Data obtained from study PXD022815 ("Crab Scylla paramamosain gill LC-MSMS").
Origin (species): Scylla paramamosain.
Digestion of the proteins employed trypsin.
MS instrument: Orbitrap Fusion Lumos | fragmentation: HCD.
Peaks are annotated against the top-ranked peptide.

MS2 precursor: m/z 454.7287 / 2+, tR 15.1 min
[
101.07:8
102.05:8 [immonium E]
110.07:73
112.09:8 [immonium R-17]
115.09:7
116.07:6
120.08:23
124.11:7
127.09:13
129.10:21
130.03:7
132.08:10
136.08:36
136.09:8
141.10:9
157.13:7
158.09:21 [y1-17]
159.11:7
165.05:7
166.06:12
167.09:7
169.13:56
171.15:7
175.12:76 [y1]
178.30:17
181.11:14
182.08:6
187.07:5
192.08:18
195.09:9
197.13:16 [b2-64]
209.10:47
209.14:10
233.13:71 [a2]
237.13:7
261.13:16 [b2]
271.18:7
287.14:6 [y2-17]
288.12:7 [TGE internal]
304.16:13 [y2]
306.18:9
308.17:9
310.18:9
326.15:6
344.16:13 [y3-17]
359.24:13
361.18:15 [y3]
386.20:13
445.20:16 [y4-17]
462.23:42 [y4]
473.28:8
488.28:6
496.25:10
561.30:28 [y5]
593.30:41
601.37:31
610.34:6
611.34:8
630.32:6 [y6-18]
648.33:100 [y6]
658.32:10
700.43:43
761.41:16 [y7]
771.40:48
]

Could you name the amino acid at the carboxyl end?
Arginine [R].

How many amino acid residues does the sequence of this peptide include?
It contains 8 residues.

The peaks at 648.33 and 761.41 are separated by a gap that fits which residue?
The observed gap, 113.08, agrees with the residue mass of leucine or isoleucine (L/I), 113.08.

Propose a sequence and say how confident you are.
1. M[Oxidation]LSVTGER | almost certain, 99%

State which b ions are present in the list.
b2.

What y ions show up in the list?
y1, y2, y3, y4, y5, y6 and y7.

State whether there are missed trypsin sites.
It has none.

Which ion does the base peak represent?
What appears at m/z 648.33 is y6, namely the last 6 residues (SVTGER), charge 1+.